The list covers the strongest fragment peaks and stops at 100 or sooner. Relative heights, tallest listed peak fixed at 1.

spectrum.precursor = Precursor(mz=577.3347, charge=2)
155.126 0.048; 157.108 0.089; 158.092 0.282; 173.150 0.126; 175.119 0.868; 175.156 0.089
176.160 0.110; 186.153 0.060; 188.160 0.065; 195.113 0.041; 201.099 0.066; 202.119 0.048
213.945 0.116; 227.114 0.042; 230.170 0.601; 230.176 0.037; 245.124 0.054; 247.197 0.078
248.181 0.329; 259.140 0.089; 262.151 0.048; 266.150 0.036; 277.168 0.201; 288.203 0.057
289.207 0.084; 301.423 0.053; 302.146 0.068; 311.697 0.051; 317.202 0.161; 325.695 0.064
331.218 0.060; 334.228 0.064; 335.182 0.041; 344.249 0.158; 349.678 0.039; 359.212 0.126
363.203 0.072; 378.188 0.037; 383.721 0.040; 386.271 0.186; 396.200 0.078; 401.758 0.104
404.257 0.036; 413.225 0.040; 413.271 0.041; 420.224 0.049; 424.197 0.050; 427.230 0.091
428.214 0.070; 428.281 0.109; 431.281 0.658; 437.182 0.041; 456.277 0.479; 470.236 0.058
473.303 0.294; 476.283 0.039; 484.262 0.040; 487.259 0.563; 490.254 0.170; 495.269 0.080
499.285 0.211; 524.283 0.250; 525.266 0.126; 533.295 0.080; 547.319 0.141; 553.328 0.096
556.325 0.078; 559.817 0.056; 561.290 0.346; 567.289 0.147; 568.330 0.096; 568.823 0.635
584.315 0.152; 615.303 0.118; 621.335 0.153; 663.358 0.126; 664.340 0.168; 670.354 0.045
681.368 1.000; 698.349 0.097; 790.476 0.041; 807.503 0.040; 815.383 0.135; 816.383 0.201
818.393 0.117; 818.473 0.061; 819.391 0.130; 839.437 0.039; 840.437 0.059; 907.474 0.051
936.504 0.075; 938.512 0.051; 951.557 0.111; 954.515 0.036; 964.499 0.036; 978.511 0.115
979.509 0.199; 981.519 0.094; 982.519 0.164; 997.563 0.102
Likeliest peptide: [TMT6plex]-SRPPPAGSR (99%)
Mods: a TMT 6/10/11-plex tag on the N-terminus
Formula: C46[13C]4H85N16[15N]O14
Monoisotopic mass: 1152.6566 Da
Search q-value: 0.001
Source protein: Coiled-coil domain-containing protein 177 (Ccdc177, Q3UHB8)
Precursor neutral mass: 1152.655 Da
Peak labels:
681.37  y7
175.12  y1
568.82  precursor-NH3 2+
230.17  tag ion
487.26  y5
456.28  b2-NH3
473.30  b2
158.09  y1-NH3
664.34  y7-NH3
317.20  b1
584.32  y6
567.29  y6-NH3
663.36  y7-H2O
553.33  b3-NH3
568.33  precursor-H2O 2+
157.11  y1-H2O
289.21  a1
363.20  internal-PPPA
302.15  y3-NH3
325.70  b4-NH3 2+
818.47  b6-NH3
470.24  y5-NH3
245.12  y2-NH3
420.22  internal-PPPAG
262.15  y2
266.15  internal-PPA

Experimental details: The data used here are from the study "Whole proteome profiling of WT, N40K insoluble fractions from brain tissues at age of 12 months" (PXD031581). The sample material stems from Mus musculus. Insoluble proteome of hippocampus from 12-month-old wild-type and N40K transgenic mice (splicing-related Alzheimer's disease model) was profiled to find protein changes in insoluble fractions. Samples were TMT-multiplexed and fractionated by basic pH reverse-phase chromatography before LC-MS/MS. The sample: run type: fraction series; material: hippocampus; time: 12 months of age; extract: RIPA-insoluble fraction (8 M urea, 2% SDS); tmt mix: wild type and N40K transgenic; fraction: 25. The protease here was trypsin. Recorded with HCD fragmentation (instrument: Q Exactive HF).